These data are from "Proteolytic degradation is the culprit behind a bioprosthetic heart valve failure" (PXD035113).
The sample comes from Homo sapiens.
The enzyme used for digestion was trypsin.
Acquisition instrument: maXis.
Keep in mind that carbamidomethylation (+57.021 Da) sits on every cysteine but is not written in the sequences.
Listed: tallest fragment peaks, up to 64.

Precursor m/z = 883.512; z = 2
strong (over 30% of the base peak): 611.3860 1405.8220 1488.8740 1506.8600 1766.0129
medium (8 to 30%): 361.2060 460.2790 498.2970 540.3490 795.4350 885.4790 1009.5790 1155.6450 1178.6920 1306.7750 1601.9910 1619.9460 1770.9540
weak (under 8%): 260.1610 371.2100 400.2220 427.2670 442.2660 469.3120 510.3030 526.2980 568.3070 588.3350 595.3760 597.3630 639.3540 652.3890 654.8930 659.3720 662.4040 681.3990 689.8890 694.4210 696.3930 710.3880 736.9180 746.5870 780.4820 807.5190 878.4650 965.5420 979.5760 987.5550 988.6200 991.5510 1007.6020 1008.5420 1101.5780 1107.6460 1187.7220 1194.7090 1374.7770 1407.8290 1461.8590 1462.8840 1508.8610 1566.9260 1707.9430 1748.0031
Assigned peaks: 260.16 = y2 +LQ, 361.21 = y3 +T, 460.28 = y4 +V, 588.34 = y5 +Q, 659.37 = y6 +A, 987.56 = y9 +TQV, 1155.65 = y11 +PA, 469.31 = b5, 540.35 = b6 +A, 611.39 = b7 +A, 1107.65 = b12, 1178.69 = b13 +A, 1405.82 = b15 +QV, 1506.86 = b16 +T, 1619.95 = b17 +L, 442.27 = y4-H2O, 991.55 = b11-NH3, 1488.87 = b16-H2O, 1766.01 = prec, 400.22 = internal ATQV, 568.31 = internal PATQVA
Assignment: LKAGVAAPATQVAQVTLQ
Assignment confidence: high
Modifications: none
Monoisotopic mass: 1765.0098 Da
Protein match: Plectin (PLEC, Q15149)
Protein's organism: Homo sapiens
Precursor neutral mass: 1765.009 Da
Residues whose order the peaks leave open: L1-V5, P8-A9, T10-V12